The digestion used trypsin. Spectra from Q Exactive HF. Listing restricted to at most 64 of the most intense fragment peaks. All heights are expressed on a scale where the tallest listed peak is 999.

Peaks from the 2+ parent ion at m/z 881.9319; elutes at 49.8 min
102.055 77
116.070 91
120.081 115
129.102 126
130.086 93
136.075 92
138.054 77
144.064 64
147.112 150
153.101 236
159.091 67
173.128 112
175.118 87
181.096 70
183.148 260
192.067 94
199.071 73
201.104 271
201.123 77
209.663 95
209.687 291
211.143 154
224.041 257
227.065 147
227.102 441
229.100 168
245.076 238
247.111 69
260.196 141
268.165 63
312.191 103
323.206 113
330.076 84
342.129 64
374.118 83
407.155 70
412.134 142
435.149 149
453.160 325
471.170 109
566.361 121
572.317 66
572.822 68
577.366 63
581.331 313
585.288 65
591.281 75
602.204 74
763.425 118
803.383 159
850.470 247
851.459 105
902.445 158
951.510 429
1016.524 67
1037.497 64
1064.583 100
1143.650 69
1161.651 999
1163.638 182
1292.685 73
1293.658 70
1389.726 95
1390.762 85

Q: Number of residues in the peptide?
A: The peptide has 16 residues.

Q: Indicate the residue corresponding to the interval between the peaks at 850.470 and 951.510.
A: The interval measures 101.040 and matches threonine (T), residue mass 101.048.

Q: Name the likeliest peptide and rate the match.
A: EDEPMPLTSGEFAVLK
Conf.: 99%

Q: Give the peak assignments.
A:
y1: 147.112
y2: 260.196
y5: 577.366
y7: 763.425
y8: 850.470
y9: 951.510
y10: 1064.583
y11: 1161.651
y11(2+): 581.331
y12: 1292.685
y13: 1389.726
b2: 245.076
b3: 374.118
b4: 471.170
b5: 602.204
y1-H2O: 129.102
y1-NH3: 130.086
y11-H2O: 1143.650
y11-H2O(2+): 572.317
y11-NH3(2+): 572.822
b2-H2O: 227.065
b4-H2O: 453.160
a1: 102.055
int(PL-CO): 183.148
int(PM-CO): 201.104
int(PL): 211.143
int(EP): 227.102
int(PM): 229.100
int(PLT): 312.191
int(DEP): 342.129
int(PLTSGE): 585.288
F immonium: 120.081

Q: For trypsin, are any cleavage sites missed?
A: The peptide contains none.